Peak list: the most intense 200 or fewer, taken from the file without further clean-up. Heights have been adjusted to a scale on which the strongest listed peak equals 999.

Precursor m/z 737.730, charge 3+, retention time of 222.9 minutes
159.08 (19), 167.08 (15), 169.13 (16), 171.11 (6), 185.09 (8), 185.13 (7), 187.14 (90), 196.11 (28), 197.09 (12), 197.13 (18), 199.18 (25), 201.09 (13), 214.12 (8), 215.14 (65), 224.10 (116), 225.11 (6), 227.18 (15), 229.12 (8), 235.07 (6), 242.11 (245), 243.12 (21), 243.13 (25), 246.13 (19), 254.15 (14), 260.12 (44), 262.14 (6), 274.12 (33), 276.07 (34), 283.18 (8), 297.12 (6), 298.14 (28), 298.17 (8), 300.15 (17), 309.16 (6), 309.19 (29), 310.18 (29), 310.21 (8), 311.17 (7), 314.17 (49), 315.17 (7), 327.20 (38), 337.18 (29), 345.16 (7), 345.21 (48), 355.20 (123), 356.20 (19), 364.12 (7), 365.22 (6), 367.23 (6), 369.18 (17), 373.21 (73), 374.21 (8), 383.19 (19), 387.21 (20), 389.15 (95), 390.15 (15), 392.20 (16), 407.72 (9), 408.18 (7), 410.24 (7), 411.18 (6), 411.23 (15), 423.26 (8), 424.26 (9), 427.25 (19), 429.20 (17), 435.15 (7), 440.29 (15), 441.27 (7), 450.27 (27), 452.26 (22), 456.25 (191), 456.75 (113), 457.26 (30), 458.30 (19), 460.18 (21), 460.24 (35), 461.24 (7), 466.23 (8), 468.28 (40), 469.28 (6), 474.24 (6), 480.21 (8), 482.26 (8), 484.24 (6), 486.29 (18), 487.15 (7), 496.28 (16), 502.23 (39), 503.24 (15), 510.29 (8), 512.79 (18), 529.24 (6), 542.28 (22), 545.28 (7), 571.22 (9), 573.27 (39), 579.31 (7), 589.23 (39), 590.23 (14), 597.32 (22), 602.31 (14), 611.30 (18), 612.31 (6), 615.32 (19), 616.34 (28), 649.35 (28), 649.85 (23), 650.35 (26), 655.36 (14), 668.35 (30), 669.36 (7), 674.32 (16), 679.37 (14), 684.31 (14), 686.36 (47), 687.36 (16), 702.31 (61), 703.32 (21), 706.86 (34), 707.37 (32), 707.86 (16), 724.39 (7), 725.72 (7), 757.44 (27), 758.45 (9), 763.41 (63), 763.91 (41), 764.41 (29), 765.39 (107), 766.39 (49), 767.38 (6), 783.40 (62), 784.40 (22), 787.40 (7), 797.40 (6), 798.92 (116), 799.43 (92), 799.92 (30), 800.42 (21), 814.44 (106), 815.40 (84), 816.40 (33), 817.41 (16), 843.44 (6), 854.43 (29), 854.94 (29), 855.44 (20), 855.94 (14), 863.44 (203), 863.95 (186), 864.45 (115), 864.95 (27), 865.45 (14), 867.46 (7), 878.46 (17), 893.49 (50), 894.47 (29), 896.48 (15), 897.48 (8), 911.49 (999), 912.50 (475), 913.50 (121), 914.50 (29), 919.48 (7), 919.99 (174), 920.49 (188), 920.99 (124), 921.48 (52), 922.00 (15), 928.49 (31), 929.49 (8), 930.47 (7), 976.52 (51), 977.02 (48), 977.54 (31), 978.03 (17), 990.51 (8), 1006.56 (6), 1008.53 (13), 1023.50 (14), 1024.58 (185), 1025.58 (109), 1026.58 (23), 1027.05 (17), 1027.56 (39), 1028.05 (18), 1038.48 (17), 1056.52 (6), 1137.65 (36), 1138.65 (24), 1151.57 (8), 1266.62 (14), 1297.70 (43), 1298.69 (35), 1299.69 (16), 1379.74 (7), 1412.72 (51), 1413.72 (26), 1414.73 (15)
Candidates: {"GTTLLEALDC[Carbamidomethyl]ILPPTRPTDK": 0.99}
PTMs: carbamidomethylation on C10
Share of listed intensity explained: 76%
Cleavages seen: 15 of 19
Observed mass: 2210.168 Da
Stretches of unproven order: G1-T2, P14-T15, P17-T18, D19-K20
Fragment ions: 262.14 [y2], 460.24 [y4], 616.34 [y5], 814.44 [y7], 407.72 [y7 2+], 911.49 [y8], 456.25 [y8 2+], 1024.58 [y9], 512.79 [y9 2+], 1137.65 [y10], 1297.70 [y11], 649.35 [y11 2+], 1412.72 [y12], 706.86 [y12 2+], 763.41 [y13 2+], 798.92 [y14 2+], 863.44 [y15 2+], 919.99 [y16 2+], 976.52 [y17 2+], 1027.05 [y18 2+], 159.08 [b2], 260.12 [b3], 373.21 [b4], 486.29 [b5], 893.49 [y8-H2O], 894.47 [y8-NH3], 1006.56 [y9-H2O], 854.43 [y15-H2O 2+], 242.11 [b3-H2O], 355.20 [b4-H2O], 468.28 [b5-H2O], 597.32 [b6-H2O], 668.35 [b7-H2O], 896.48 [b9-H2O], 1379.74 [b13-H2O], 867.46 [b16-H2O 2+], 345.21 [a4], 458.30 [a5], 185.13 [int. AL], 187.14 [int. TL-CO], 197.13 [int. TL-H2O], 199.18 [int. LL-CO], 201.09 [int. EA], 215.14 [int. TL], 227.18 [int. LL], 229.12 [int. LD], 243.13 [int. LE], 246.13 [int. C[Carbamidomethyl]I-CO], 274.12 [int. C[Carbamidomethyl]I], 276.07 [int. DC[Carbamidomethyl]], 300.15 [int. ALD], 314.17 [int. LEA], 387.21 [int. C[Carbamidomethyl]IL], 389.15 [int. LDC[Carbamidomethyl]], 427.25 [int. LLEA], 429.20 [int. EALD], 452.26 [int. PPTR], 460.18 [int. ALDC[Carbamidomethyl]], 502.23 [int. LDC[Carbamidomethyl]I], 243.12 [b3-H2O 13C], 315.17 [int. LEA 13C], 356.20 [b4-H2O 13C], 374.21 [b4 13C], 390.15 [int. LDC[Carbamidomethyl] 13C], 456.75 [y8 2+ 13C], 461.24 [y4 13C], 469.28 [b5-H2O 13C], 503.24 [int. LDC[Carbamidomethyl]I 13C], 649.85 [y11 2+ 13C], 669.36 [b7-H2O 13C], 707.37 [y12 2+ 13C], 707.86 [y12 2+ 13C2], 763.91 [y13 2+ 13C], 764.41 [y13 2+ 13C2], 799.43 [y14 2+ 13C], 854.94 [y15-H2O 2+ 13C], 855.44 [y15-H2O 2+ 13C2], 855.94 [y15-H2O 2+ 13C3], 863.95 [y15 2+ 13C], 864.45 [y15 2+ 13C2], 864.95 [y15 2+ 13C3], 897.48 [b9-H2O 13C], 912.50 [y8 13C], 913.50 [y8 13C2], 914.50 [y8 13C3], 920.49 [y16 2+ 13C], 920.99 [y16 2+ 13C2], 921.48 [y16 2+ 13C3], 977.02 [y17 2+ 13C], 1025.58 [y9 13C], 1026.58 [y9 13C2], 1138.65 [y10 13C], 1298.69 [y11 13C], 1299.69 [y11 13C2], 1413.72 [y12 13C], 1414.73 [y12 13C2]

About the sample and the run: Taxon: Homo sapiens. The sample: material: peripheral blood mononuclear cell nuclear extract; treatment: none (nuclear proteome); extract: nuclear extract, FASP digest; method: label-free, SAX fractionation; fraction: SAX pH 5. MS/MS fragmentation: HCD.